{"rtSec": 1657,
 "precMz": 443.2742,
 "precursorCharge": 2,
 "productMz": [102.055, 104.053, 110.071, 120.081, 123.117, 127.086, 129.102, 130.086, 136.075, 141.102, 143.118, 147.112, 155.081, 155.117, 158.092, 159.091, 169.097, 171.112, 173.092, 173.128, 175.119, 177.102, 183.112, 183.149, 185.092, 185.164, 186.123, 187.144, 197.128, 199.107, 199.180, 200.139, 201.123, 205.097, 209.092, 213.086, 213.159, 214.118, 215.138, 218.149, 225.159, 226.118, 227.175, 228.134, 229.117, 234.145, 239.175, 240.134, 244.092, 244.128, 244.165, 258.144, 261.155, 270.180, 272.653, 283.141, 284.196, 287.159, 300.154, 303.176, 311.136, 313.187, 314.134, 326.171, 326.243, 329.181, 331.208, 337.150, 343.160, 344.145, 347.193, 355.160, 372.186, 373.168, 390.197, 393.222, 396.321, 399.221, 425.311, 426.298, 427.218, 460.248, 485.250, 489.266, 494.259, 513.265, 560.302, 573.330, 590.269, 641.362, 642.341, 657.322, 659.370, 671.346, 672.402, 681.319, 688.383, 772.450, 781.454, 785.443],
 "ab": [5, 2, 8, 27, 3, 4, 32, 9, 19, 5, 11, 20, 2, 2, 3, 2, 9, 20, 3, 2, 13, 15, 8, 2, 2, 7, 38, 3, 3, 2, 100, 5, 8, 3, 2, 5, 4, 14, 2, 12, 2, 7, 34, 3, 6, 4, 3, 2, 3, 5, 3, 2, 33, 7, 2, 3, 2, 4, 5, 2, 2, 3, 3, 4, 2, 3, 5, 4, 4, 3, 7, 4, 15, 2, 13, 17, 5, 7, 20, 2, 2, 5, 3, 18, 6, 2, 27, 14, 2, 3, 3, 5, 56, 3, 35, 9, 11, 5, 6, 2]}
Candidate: LIVAVENK [very high]
Mods: none
Formula: C40H72N10O12
Calculated monoisotopic mass: 884.5331 Da
Precursor error: +0.8 ppm
Neutral mass: 884.534 Da
Residues the ladder does not order: none
Fragment ions:
102.055 immonium E
129.102 y1-H2O
130.086 y1-NH3
147.112 y1
199.180 a2
227.175 b2
244.128 y2-NH3
261.155 y2
270.180 internal VAV
284.196 internal IVA
300.154 internal AVE
326.243 b3
343.160 internal VEN
372.186 y3-H2O
373.168 y3-NH3
390.197 y3
399.221 internal VAVE
489.266 y4
560.302 y5
641.362 y6-H2O
642.341 y6-NH3
659.370 y6
772.450 y7

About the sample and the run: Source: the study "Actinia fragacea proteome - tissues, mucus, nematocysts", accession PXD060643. The specimen is from Actinia fragacea. Recorded for this sample: material: nematocysts; extract: SDT buffer protein extract, trypsin digest. The peptides come from proteins digested with trypsin. The experiment used Q Exactive HF as its mass spectrometer.